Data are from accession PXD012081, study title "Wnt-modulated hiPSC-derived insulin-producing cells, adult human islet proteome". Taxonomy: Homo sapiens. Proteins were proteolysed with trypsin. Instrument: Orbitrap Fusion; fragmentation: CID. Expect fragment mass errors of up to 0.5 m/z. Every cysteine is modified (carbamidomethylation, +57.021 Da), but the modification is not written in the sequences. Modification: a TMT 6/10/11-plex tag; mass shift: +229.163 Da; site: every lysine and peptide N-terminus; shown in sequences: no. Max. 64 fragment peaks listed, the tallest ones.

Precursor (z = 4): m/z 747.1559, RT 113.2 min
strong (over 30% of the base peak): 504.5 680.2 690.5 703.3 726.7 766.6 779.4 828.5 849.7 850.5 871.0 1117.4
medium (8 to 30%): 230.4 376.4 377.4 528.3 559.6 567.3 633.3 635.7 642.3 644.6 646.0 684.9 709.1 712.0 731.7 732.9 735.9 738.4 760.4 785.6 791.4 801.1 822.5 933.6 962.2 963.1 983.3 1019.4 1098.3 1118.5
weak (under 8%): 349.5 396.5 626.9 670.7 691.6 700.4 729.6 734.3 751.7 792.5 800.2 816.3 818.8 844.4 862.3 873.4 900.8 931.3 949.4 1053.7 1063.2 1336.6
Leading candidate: RENFCNIHVSLVPQLSATGEQK (secure)
Mods: only the fixed ones
Formula: C124[13C]8H215N35[15N]2O39S
Explained intensity: 41%
Bonds covered: 9 of 21
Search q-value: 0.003
Source protein: CTP synthase 2 (CTPS2, Q9NRF8)
Residues whose order the peaks leave open: R1-V9, S10-V12, P13-L15
Ion assignments: y(1) 376.4, y(5)++ 396.5, y(2) 504.5, b(12)+++ 567.3, y(3) 633.3, y(10)++ 644.6, y(11)-H2O++ 684.9, y(4) 690.5, y(4) 13C 691.6, b(9)++ 700.4, b(16)+++ 709.1, y(5) 791.4, y(5) 13C 792.5, b(20)+++ 828.5, y(6)-H2O 844.4, b(12)++ 849.7, y(6) 862.3, b(21)+++ 871.0, y(7) 949.4, b(15)++ 1019.4, b(16)-H2O++ 1053.7, b(17)++ 1098.3